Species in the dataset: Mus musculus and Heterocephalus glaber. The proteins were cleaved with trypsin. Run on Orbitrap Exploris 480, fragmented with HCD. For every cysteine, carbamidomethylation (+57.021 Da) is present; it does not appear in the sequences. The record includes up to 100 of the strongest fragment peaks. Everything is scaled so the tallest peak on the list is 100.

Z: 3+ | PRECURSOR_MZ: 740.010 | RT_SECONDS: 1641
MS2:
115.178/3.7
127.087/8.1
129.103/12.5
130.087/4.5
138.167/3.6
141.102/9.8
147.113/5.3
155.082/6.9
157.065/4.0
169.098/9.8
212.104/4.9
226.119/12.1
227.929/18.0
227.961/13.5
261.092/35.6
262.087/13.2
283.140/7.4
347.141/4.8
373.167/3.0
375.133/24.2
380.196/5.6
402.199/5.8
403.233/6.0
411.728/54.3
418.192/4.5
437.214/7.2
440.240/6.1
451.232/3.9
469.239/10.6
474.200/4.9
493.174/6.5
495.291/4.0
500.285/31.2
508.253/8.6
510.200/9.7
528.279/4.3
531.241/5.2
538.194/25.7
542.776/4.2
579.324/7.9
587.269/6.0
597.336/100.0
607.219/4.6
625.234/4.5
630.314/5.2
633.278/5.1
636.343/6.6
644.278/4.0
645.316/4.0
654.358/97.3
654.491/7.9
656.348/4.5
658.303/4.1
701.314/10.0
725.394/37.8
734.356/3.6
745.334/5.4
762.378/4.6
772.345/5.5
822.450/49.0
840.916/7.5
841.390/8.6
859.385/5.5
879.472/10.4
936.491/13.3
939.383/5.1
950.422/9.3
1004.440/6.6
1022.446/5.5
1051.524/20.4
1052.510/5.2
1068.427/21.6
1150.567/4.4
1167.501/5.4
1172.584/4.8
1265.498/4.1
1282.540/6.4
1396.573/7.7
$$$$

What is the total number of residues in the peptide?
23 residues.

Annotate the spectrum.
y7 = 597.336, y8 = 654.358, y10^2 = 411.728, y10 = 822.450, y9 = 725.394, b2 = 261.092, y6 = 500.285, b4 = 538.194, b3 = 375.133, b9 = 1068.427, y13 = 1051.524, y12 = 936.491, internal M(+15.99)N = 262.087, y1-H2O = 129.103, internal GPA = 226.119, y11 = 879.472, internal PA-CO = 141.102, internal PA = 169.098, a4 = 510.200, internal GP-CO = 127.087, b13 = 1396.573, y19^2 = 840.916, internal GGPA = 283.140, internal GP = 155.082, b9-CH4SO = 1004.440, b11 = 1282.540, y11^2 = 440.240, y5 = 403.233, internal SAKD = 402.199, internal PPGGA = 380.196, b10 = 1167.501, y1 = 147.113, b8 = 939.383, internal GGP = 212.104, b4-CH4SO = 474.200, a3 = 347.141, b5-H2O = 607.219, b5 = 625.234, y1-NH3 = 130.087, b11-NH3 = 1265.498, internal PPGGAA = 451.232

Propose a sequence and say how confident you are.
(+42.01)-AM(+15.99)NYSAKDEVDGGPAGPPGGAAK
Conf.: 99%
Close rivals: none in contention

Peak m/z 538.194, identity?
m/z 538.194, ion b4, the first 4 residues (AMNY), charge 1+.